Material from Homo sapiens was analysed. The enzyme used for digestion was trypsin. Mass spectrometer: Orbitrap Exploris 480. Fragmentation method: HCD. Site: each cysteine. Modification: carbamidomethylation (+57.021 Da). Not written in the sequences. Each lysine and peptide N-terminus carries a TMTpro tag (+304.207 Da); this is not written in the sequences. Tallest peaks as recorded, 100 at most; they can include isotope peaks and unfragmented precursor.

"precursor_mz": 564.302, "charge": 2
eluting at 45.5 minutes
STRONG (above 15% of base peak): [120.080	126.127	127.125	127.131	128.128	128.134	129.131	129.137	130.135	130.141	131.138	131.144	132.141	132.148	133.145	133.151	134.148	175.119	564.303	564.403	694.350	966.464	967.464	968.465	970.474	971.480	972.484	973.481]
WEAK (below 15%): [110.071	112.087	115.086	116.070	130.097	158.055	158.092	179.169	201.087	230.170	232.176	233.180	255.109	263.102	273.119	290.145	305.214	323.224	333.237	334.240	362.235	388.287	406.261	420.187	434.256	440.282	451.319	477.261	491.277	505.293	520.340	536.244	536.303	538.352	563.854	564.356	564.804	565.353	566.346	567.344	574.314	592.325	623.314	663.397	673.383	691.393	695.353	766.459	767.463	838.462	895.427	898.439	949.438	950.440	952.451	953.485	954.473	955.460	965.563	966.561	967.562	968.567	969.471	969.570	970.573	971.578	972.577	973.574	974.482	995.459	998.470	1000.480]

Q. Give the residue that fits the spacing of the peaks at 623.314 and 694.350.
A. The gap is 71.036, which matches alanine (A), residue mass 71.037.

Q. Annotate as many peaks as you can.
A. 175.119 y1 +R, 290.145 y2 +D, 623.314 y5 +SVF, 694.350 y6 +A, 434.256 b1 +E, 505.293 b2 +A, 592.325 b3 +S, 691.393 b4 +V, 838.462 b5 +F, 953.485 b6 +D, 158.092 y1-NH3, 273.119 y2-NH3, 420.187 y3-NH3, 574.314 b3-H2O, 673.383 b4-H2O, 406.261 a1, 663.397 a4, 564.303 prec^2, 112.087 immonium R-NH3, 120.080 immonium F, 305.214 cleaved tag, 126.127 reporter ion, 127.125 reporter ion, 127.131 reporter ion, 128.128 reporter ion, 128.134 reporter ion, 129.131 reporter ion, 129.137 reporter ion, 130.135 reporter ion, 130.141 reporter ion, 131.138 reporter ion, 131.144 reporter ion, 132.141 reporter ion, 132.148 reporter ion, 133.145 reporter ion, 133.151 reporter ion, 134.148 reporter ion, 564.804 prec^2 M+1, 695.353 y6 M+1

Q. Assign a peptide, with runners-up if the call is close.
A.
1. EASVFDR (confident, 99%)

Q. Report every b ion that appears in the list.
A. b1, b2, b3, b4, b5 and b6.